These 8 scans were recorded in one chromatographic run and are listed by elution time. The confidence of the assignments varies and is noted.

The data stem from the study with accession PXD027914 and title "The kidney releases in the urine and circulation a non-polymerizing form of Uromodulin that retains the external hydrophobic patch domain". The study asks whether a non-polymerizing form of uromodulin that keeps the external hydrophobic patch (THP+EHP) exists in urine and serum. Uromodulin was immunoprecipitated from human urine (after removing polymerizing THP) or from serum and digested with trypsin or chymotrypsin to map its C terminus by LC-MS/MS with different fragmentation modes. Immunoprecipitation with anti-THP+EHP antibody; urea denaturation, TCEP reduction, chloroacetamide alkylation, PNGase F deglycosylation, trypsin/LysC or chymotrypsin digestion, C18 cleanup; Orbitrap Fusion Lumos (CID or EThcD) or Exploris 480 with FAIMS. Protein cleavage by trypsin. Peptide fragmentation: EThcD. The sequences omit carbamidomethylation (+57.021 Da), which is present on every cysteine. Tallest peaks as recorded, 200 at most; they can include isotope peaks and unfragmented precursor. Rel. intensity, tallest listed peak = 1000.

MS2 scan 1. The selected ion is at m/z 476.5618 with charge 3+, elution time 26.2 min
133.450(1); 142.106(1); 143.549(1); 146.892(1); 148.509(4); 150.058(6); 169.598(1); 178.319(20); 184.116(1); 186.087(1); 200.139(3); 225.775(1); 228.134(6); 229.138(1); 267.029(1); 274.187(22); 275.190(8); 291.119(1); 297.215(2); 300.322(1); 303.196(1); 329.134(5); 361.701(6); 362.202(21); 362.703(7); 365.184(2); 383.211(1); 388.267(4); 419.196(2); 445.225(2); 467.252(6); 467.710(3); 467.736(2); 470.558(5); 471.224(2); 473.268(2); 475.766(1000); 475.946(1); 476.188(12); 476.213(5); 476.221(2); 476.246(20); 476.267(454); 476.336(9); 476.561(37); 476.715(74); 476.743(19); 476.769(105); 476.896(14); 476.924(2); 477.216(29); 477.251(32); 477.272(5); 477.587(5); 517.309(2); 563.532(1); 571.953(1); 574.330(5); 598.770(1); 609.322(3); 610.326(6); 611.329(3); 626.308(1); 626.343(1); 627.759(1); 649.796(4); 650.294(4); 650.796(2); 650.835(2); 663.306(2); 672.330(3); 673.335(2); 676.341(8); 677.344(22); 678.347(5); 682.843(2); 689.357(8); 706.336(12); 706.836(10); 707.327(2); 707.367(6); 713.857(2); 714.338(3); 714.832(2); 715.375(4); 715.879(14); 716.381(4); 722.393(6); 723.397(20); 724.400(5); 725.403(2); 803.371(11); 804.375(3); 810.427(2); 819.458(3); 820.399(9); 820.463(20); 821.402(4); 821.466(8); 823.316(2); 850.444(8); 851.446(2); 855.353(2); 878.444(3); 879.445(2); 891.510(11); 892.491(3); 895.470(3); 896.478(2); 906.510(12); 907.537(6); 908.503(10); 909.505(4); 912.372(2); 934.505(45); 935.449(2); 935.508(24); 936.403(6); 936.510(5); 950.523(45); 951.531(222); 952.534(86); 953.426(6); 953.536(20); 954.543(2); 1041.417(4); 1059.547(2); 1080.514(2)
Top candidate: LRTEGDMM[Oxidation]LAM[Oxidation]K
Confidence in the match: 90%
Marked peaks:
365.184 y3 +AM[Oxidation]K
855.353 z7
912.372 z8 +G
1041.417 z9 +E
672.330 b6
803.371 b7 +M
388.267 c3 +LRT
517.309 c4 +E
574.330 c5 +G
820.399 c7 +DM
1080.514 c9 +M[Oxidation]L
649.796 c11(2+) +AM[Oxidation]
470.558 prec-H2O(3+)
476.561 prec(3+)
714.338 prec(2+)
650.294 c11(2+) M+1
650.796 c11(2+) M+2
673.335 b6 M+1
804.375 b7 M+1
821.402 c7 M+1

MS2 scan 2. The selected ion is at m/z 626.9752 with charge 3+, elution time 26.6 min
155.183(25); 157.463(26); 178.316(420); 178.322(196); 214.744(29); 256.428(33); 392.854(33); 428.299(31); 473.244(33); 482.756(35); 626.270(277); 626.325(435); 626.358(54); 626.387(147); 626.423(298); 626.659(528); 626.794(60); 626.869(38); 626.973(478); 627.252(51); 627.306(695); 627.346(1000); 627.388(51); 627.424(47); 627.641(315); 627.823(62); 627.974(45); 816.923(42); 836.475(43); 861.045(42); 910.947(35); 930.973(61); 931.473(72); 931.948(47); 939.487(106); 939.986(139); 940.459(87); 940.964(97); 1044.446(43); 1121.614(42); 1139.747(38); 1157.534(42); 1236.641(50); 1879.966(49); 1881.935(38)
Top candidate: NAAQAIHLREDDSEPGR
Confidence in the match: 90%
Marked peaks:
1044.446 z9
1157.534 z10 +L
473.244 c5
836.475 c8 +IHL
1121.614 c10 +RE
1236.641 c11 +D
626.973 prec(3+)
627.306 prec(3+) M+1

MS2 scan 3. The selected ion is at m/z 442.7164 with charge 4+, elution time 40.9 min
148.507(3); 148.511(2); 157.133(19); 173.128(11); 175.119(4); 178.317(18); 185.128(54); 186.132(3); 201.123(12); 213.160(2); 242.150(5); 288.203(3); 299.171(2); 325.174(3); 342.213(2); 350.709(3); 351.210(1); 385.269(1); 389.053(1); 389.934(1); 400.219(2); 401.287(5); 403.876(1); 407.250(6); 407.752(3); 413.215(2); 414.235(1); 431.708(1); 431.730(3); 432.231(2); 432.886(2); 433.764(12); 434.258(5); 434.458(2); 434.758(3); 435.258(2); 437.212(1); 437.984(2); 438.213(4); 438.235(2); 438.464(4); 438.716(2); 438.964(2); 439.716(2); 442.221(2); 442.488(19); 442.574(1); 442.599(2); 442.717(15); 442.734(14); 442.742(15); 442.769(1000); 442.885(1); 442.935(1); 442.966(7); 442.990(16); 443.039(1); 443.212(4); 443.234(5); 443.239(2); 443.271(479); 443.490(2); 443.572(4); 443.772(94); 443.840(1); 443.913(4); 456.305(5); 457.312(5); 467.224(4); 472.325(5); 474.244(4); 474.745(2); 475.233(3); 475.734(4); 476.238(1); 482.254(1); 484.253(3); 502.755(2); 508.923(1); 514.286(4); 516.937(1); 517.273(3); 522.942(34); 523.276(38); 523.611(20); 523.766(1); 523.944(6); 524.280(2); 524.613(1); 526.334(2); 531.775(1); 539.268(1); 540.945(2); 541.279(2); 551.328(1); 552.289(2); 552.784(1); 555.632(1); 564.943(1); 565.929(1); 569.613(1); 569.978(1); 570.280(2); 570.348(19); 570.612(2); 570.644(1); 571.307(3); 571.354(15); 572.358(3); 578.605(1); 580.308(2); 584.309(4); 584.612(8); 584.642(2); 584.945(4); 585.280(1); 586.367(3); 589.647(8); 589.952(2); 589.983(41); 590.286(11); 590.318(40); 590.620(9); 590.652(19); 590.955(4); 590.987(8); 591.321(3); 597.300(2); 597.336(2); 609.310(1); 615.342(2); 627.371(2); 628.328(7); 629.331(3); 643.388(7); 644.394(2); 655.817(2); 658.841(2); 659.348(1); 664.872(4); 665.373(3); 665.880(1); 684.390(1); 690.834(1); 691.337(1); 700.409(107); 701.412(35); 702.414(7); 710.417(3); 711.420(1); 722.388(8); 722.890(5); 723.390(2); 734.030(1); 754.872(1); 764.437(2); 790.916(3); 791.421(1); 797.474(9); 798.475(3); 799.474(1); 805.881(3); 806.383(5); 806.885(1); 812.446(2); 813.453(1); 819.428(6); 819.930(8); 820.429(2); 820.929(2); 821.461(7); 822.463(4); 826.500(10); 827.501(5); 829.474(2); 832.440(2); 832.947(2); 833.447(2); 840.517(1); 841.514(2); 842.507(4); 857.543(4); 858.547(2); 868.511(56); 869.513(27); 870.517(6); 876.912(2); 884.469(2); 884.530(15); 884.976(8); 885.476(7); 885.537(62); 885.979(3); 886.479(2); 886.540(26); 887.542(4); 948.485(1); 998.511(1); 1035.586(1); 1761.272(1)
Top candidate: ENDISFIAAGHHATER
Confidence in the match: 90%
Marked peaks:
175.119 y1 +R
439.716 y8(2+)
475.233 y9(2+) +A
531.775 y10(2+) +I
403.876 y11(3+) +F
432.886 y12(3+) +S
508.923 y14(3+) +DI
431.708 z8(2+)
467.224 z9(2+) +A
523.766 z10(2+) +I
597.300 z11(2+) +F
754.872 z14(2+) +DIS
437.212 c12(3+)
690.834 c13(2+) +A
805.881 c15(2+) +TE
438.213 prec-H2O(4+)
438.464 prec-NH3(4+)
442.717 prec(4+)
589.952 prec(3+)
438.716 prec-NH3(4+) M+1
438.964 prec-NH3(4+) M+2
691.337 c13(2+) M+1
806.383 c15(2+) M+1
806.885 c15(2+) M+2

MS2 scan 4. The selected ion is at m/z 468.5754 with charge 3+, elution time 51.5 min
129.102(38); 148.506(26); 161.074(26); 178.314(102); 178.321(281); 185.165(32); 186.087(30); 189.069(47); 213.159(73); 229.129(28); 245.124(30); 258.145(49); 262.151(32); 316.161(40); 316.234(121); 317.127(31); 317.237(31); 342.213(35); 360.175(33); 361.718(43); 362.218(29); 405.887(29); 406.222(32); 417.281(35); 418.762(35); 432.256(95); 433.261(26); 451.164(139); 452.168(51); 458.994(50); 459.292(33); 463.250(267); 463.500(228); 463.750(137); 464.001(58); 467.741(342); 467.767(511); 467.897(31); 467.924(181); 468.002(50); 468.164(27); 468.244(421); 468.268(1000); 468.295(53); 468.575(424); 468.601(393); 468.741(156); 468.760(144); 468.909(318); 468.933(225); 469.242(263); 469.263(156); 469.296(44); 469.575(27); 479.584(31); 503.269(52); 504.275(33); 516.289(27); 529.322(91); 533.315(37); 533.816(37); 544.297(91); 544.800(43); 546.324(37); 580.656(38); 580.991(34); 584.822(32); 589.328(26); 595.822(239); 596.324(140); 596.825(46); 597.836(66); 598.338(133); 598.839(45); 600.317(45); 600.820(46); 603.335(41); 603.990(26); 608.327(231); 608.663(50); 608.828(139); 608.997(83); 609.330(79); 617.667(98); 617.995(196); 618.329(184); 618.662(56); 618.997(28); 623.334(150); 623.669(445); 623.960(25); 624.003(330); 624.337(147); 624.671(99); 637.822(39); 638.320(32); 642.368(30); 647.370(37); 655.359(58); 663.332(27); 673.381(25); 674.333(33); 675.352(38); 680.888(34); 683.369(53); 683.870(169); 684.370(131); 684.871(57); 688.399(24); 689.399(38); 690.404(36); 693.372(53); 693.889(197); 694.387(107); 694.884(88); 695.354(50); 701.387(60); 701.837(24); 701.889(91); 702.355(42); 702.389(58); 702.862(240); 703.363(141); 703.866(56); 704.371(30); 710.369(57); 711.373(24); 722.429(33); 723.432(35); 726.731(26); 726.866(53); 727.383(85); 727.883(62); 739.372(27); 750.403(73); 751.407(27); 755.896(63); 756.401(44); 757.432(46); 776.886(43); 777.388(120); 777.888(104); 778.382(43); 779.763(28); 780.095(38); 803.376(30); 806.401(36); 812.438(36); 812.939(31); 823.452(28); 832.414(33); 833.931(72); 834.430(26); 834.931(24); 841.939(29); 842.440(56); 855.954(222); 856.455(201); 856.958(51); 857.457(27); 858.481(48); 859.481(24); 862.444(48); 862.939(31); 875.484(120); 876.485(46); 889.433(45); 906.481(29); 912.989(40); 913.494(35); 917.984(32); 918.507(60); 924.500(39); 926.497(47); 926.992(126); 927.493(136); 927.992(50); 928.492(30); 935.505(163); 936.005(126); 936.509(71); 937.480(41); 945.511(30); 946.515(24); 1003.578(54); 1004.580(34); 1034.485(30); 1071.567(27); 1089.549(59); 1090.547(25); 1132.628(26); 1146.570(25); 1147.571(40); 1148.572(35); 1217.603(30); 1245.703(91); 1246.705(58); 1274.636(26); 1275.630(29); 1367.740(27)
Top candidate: GMQFTLHGSIQGK
Confidence in the match: 90%
Marked peaks:
589.328 y6
544.297 y10(2+)
608.327 y11(2+) +Q
405.887 y11(3+)
516.289 z5
710.369 z7 +HG
823.452 z8 +L
924.500 z9 +T
1071.567 z10 +F
600.317 z11(2+) +Q
189.069 b2 +GM
317.127 b3 +Q
832.414 c7
889.433 c8 +G
1089.549 c10 +SI
1217.603 c11 +Q
1274.636 c12 +G
637.822 c12(2+)
129.102 y1-H2O
258.145 y5-NH3(2+)
711.373 z7+H
161.074 a2
468.575 prec(3+)
702.355 prec(2+)
406.222 y11(3+) M+1
544.800 y10(2+) M+1
600.820 z11(2+) M+1
608.828 y11(2+) M+1
609.330 y11(2+) M+2
638.320 c12(2+) M+1
1090.547 c10 M+1
1275.630 c12 M+1

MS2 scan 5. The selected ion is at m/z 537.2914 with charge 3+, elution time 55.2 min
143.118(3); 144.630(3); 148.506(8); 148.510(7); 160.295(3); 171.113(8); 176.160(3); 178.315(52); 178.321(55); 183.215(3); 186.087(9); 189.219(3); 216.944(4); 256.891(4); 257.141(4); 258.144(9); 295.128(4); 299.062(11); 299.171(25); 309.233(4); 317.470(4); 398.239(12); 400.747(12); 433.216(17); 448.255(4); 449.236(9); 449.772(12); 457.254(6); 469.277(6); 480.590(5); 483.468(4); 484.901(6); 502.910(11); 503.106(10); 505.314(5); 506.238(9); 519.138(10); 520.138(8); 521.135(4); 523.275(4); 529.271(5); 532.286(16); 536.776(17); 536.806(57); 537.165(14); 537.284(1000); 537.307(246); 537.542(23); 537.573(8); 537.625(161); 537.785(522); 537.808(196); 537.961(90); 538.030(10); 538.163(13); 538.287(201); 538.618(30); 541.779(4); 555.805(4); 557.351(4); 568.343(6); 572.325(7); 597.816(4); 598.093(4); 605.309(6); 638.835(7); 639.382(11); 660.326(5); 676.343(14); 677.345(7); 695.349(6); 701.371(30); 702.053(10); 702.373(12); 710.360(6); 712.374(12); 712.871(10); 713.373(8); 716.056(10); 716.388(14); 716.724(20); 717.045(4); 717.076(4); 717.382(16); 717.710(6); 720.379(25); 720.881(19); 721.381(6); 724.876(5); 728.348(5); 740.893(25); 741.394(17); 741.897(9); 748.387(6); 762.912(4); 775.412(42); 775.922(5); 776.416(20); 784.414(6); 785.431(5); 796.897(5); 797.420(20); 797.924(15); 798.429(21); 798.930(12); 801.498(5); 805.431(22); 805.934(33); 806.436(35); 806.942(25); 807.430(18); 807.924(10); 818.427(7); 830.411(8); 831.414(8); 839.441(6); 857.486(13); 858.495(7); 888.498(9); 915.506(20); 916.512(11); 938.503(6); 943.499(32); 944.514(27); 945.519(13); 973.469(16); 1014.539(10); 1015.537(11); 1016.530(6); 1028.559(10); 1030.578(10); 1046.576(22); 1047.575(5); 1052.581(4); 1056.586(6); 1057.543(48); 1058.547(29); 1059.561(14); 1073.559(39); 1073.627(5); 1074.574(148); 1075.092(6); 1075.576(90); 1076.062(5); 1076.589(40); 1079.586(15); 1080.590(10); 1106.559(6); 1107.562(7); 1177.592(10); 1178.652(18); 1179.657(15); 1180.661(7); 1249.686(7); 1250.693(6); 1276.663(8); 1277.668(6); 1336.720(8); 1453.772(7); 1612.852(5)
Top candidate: VAFVAKPADYVASSGK
Confidence in the match: 99%
Marked peaks:
449.236 y5
720.379 y14(2+)
480.590 y14(3+)
433.216 z5
532.286 z6 +V
695.349 z7 +Y
1106.559 z11
1177.592 z12 +A
1276.663 z13 +V
638.835 z13(2+)
171.113 b2 +VA
505.314 c5
1079.586 c10
1178.652 c11 +V
1249.686 c12 +A
1336.720 c13 +S
712.374 c14(2+) +S
740.893 c15(2+) +G
1107.562 z11+H
1277.668 z13+H
523.275 b10-NH3(2+)
143.118 a2
805.431 prec(2+)
712.871 c14(2+) M+1
713.373 c14(2+) M+2
720.881 y14(2+) M+1
721.381 y14(2+) M+2
741.394 c15(2+) M+1
741.897 c15(2+) M+2
805.934 prec(2+) M+1
806.436 prec(2+) M+2
806.942 prec(2+) M+3
1080.590 c10 M+1
1179.657 c11 M+1
1180.661 c11 M+2
1250.693 c12 M+1

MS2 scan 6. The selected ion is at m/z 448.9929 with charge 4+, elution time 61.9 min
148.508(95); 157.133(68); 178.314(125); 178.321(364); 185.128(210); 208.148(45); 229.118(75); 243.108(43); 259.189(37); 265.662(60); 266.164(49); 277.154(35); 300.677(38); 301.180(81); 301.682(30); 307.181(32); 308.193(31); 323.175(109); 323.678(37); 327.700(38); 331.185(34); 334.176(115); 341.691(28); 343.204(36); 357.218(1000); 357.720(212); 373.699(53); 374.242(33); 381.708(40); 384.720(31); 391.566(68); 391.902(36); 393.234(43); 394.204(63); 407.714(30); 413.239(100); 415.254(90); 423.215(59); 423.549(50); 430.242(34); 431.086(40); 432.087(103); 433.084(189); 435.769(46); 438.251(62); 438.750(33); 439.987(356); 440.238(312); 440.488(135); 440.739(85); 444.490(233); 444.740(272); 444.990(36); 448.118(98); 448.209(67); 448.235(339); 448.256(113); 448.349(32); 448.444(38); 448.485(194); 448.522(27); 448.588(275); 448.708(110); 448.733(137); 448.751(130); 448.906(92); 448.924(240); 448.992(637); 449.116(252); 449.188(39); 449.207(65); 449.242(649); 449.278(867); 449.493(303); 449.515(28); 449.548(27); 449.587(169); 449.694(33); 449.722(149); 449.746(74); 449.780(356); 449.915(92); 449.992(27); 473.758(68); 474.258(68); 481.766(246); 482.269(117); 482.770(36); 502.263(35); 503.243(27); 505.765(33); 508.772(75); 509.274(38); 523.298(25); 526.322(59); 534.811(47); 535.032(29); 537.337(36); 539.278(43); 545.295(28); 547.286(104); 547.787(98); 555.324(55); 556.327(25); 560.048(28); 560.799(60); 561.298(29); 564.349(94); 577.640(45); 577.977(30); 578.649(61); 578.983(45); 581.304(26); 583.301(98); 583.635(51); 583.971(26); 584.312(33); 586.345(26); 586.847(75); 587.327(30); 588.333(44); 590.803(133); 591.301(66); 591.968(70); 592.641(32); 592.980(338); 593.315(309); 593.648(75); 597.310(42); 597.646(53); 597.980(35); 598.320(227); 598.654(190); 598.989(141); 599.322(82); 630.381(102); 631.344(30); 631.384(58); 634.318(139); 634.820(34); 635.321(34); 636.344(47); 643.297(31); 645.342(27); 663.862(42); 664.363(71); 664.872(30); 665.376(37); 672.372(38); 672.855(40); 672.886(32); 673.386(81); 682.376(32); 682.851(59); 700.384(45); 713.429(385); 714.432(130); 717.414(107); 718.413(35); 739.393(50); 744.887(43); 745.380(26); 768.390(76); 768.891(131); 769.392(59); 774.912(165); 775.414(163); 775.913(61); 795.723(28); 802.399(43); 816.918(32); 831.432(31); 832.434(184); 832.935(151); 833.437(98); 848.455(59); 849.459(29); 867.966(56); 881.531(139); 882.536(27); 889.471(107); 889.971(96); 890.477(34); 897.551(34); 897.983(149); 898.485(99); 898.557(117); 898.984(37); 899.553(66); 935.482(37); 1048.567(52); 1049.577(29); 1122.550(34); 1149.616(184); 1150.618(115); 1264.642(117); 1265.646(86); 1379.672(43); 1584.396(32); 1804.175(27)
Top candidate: IDAILSSMSITDDRKK
Confidence in the match: 99%
Marked peaks:
331.185 y5(2+)
381.708 y6(2+) +T
438.251 y7(2+) +I
481.766 y8(2+) +S
547.286 y9(2+) +M
394.204 y10(3+) +S
634.318 y11(2+) +S
423.215 y11(3+)
259.189 z2 +KK
208.148 z3(2+) +R
265.662 z4(2+) +D
645.342 z5 +D
323.175 z5(2+)
373.699 z6(2+) +T
430.242 z7(2+) +I
473.758 z8(2+) +S
539.278 z9(2+) +M
682.851 z12(2+) +LSS
739.393 z13(2+) +I
774.912 z14(2+) +A
229.118 b2 +ID
413.239 b4 +AI
526.322 b5 +L
700.384 b7 +SS
831.432 b8 +M
630.381 c6
717.414 c7 +S
848.455 c8 +M
935.482 c9 +S
1048.567 c10 +I
1149.616 c11 +T
1264.642 c12 +D
1379.672 c13 +D
768.390 c14(2+) +R
832.434 c15(2+) +K
682.376 b7-H2O
444.490 prec-H2O(4+)
444.740 prec-NH3(4+)
448.992 prec(4+)
598.320 prec(3+)
323.678 z5(2+) M+1
423.549 y11(3+) M+1
438.750 y7(2+) M+1
444.990 prec-NH3(4+) M+1
474.258 z8(2+) M+1
482.269 y8(2+) M+1
482.770 y8(2+) M+2
547.787 y9(2+) M+1
598.654 prec(3+) M+1
598.989 prec(3+) M+2
599.322 prec(3+) M+3
631.384 c6 M+1
634.820 y11(2+) M+1
635.321 y11(2+) M+2
718.413 c7 M+1
768.891 c14(2+) M+1
769.392 c14(2+) M+2
775.414 z14(2+) M+1
775.913 z14(2+) M+2
832.935 c15(2+) M+1
833.437 c15(2+) M+2
849.459 c8 M+1
1049.577 c10 M+1
1150.618 c11 M+1
1265.646 c12 M+1

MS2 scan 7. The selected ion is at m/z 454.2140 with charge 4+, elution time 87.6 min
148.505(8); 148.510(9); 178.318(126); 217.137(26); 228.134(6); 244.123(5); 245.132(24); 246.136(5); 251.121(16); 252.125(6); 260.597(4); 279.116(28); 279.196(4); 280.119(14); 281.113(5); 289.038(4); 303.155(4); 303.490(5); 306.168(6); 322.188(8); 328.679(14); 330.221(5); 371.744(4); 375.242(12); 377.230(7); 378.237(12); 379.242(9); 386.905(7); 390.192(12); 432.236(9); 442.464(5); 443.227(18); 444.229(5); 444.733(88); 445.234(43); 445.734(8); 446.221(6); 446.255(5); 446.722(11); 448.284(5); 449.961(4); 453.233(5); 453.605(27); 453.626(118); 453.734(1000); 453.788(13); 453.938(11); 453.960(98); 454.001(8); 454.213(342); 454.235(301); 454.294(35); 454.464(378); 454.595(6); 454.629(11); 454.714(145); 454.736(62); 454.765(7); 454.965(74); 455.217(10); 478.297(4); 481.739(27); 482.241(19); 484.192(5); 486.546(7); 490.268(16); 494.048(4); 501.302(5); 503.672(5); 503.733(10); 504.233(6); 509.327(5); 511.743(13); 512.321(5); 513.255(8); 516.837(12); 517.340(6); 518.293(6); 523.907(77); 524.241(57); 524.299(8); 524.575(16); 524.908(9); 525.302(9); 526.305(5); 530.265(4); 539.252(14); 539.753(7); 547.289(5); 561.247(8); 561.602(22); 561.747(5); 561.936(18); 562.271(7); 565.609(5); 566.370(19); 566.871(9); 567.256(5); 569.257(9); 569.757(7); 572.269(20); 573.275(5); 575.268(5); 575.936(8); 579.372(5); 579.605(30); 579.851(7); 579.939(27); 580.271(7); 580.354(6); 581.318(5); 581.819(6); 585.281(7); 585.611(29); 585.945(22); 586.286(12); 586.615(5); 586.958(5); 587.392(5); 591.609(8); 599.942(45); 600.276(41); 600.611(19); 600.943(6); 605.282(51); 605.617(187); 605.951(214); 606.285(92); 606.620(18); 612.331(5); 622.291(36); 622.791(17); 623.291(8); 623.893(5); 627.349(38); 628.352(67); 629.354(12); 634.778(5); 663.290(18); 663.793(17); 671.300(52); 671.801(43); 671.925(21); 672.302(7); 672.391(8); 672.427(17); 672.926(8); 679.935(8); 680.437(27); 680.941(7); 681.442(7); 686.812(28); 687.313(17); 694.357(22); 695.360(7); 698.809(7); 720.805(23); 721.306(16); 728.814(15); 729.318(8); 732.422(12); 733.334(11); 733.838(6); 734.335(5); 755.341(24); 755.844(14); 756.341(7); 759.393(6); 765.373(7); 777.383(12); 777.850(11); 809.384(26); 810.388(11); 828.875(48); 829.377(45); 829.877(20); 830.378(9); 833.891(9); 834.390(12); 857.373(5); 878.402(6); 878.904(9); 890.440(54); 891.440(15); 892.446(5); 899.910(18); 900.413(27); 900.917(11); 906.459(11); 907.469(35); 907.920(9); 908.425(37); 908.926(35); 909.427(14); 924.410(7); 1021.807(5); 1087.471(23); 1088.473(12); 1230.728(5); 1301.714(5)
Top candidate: MILDGFDDYREHFR
Confidence in the match: 99%
Marked peaks:
322.188 y2 +FR
303.155 y6(3+)
511.743 y7(2+) +D
569.257 y8(2+) +D
671.300 y10(2+) +GF
728.814 y11(2+) +D
523.907 y12(3+) +L
561.602 y13(3+) +I
306.168 z2 +FR
443.227 z3 +H
572.269 z4 +E
446.221 z6(2+) +YR
503.733 z7(2+) +D
561.247 z8(2+) +D
634.778 z9(2+) +F
663.290 z10(2+) +G
720.805 z11(2+) +D
833.891 z13(2+) +IL
245.132 b2 +MI
530.265 b5 +LDG
375.242 c3 +MIL
490.268 c4 +D
547.289 c5 +G
694.357 c6 +F
809.384 c7 +D
924.410 c8 +D
1087.471 c9 +Y
622.291 c10(2+) +R
686.812 c11(2+) +E
755.341 c12(2+) +H
828.875 c13(2+) +F
573.275 z4+H
892.446 z6+H
217.137 a2
330.221 a3
454.213 prec(4+)
605.282 prec(3+)
246.136 b2 M+1
444.229 z3 M+1
454.464 prec(4+) M+1
454.714 prec(4+) M+2
454.965 prec(4+) M+3
504.233 z7(2+) M+1
524.241 y12(3+) M+1
524.575 y12(3+) M+2
524.908 y12(3+) M+3
561.747 z8(2+) M+1
561.936 y13(3+) M+1
562.271 y13(3+) M+2
569.757 y8(2+) M+1
622.791 c10(2+) M+1
623.291 c10(2+) M+2
663.793 z10(2+) M+1
671.801 y10(2+) M+1
672.302 y10(2+) M+2
687.313 c11(2+) M+1
695.360 c6 M+1
721.306 z11(2+) M+1
729.318 y11(2+) M+1
755.844 c12(2+) M+1
756.341 c12(2+) M+2
810.388 c7 M+1
829.377 c13(2+) M+1
829.877 c13(2+) M+2
830.378 c13(2+) M+3
834.390 z13(2+) M+1
1088.473 c9 M+1

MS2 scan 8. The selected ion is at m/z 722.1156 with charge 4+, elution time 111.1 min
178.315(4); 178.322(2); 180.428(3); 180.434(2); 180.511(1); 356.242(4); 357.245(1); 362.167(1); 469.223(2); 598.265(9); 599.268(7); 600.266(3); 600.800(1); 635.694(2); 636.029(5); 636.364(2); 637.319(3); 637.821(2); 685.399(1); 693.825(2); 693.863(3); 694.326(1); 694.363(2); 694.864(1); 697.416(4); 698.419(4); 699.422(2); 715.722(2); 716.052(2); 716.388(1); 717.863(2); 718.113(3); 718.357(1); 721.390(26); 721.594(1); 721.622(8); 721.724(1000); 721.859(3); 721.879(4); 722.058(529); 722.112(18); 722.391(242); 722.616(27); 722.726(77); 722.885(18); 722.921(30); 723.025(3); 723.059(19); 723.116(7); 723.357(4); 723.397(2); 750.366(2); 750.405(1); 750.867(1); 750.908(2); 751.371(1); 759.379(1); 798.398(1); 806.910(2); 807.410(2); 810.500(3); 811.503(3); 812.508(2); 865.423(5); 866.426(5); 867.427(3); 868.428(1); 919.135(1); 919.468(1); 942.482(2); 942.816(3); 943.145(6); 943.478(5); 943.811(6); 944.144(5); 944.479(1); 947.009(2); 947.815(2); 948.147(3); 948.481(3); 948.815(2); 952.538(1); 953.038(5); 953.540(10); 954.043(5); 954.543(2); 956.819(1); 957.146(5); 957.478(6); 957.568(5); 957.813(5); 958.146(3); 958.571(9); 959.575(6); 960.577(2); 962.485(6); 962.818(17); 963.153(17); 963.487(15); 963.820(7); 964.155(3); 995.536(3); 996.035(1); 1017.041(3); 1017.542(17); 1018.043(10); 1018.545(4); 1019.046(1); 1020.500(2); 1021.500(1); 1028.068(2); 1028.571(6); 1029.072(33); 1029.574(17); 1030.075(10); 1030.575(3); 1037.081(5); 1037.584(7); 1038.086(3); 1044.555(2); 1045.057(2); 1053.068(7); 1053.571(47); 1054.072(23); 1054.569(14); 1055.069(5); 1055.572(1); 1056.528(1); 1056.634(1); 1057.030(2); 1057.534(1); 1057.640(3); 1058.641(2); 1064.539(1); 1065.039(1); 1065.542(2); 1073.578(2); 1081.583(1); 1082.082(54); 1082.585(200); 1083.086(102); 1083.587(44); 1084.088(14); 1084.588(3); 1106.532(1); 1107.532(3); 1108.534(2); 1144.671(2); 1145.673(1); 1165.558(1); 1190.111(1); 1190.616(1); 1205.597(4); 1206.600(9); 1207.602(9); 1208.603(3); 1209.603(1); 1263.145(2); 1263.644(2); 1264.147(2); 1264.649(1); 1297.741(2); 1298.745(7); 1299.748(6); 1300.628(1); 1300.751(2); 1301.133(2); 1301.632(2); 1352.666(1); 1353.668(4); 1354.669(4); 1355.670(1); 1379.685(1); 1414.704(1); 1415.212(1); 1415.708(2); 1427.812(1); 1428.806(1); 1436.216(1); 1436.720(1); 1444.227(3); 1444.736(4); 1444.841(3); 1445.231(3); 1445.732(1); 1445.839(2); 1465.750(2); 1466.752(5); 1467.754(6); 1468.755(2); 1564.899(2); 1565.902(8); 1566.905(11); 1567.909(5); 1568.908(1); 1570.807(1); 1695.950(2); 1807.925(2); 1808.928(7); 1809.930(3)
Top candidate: DTQFHINPTGQFIIGGPVGDCGLTGRK
Confidence in the match: 60%
Marked peaks:
637.319 y13(2+)
693.863 y14(2+) +I
750.405 y15(2+) +I
600.800 z12(2+)
1064.539 z21(2+)
1263.145 z24(2+) +FHI
693.825 b12(2+)
750.366 b13(2+) +I
806.910 b14(2+) +I
362.167 c3 +DTQ
759.379 c6 +FHI
1056.528 c20(2+)
1300.628 c25(2+)
798.398 b14-NH3(2+)
717.863 prec-NH3(4+)
722.112 prec(4+)
962.485 prec(3+)
637.821 y13(2+) M+1
694.326 b12(2+) M+1
694.363 y14(2+) M+1
694.864 y14(2+) M+2
718.113 prec-NH3(4+) M+1
718.357 prec-NH3(4+) M+2
750.867 b13(2+) M+1
750.908 y15(2+) M+1
751.371 b13(2+) M+2
807.410 b14(2+) M+1
962.818 prec(3+) M+1
963.153 prec(3+) M+2
963.487 prec(3+) M+3
1057.030 c20(2+) M+1
1057.534 c20(2+) M+2
1065.039 z21(2+) M+1
1065.542 z21(2+) M+2
1263.644 z24(2+) M+1
1264.147 z24(2+) M+2
1264.649 z24(2+) M+3
1301.133 c25(2+) M+1
1301.632 c25(2+) M+2